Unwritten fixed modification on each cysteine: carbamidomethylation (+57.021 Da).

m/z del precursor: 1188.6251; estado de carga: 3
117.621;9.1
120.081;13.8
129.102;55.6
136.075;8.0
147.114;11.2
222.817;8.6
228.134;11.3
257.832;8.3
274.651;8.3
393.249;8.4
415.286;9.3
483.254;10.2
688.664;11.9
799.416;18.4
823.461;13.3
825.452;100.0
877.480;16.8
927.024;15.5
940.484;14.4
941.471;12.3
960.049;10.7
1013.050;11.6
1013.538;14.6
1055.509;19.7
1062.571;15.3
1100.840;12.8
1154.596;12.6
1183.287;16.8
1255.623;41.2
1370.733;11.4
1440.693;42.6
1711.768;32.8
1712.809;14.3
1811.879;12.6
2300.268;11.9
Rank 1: EDKKN[Deamidated]IILEEGKEILVGDVGQTVDDPYATFVK (confidence 75%); or EDKKNIILEEGKEILVGDVGQTVDDPYATFVK via the M+1 peak (confidence 10%)
Measured neutral mass: 3562.853 Da
Peak annotations (first sequence):
117.621;9.1 <none>
120.081;13.8 <imm F>
129.102;55.6 <y1-H2O>
136.075;8.0 <imm Y>
147.114;11.2 <y1>
222.817;8.6 <none>
228.134;11.3 <none>
257.832;8.3 <none>
274.651;8.3 <none>
393.249;8.4 <y3>
415.286;9.3 <none>
483.254;10.2 <b4-H2O>
688.664;11.9 <none>
799.416;18.4 <none>
823.461;13.3 <none>
825.452;100.0 <y7>
877.480;16.8 <b15(2+)>
927.024;15.5 <b16(2+)>
940.484;14.4 <y8>
941.471;12.3 <none>
960.049;10.7 <none>
1013.050;11.6 <b18(2+)>
1013.538;14.6 <none>
1055.509;19.7 <y9>
1062.571;15.3 <b19(2+)>
1100.840;12.8 <none>
1154.596;12.6 <none>
1183.287;16.8 <none>
1255.623;41.2 <y11>
1370.733;11.4 <none>
1440.693;42.6 <y13>
1711.768;32.8 <none>
1712.809;14.3 <none>
1811.879;12.6 <none>
2300.268;11.9 <none>

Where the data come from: The sample originates from Homo sapiens. The sample: strain: MCF-7; material: cell lysate; method: SILAC, Q Exactive; silac pair: MCF-7 vs MCF-7 control. Tandem mass spectra were obtained by HCD.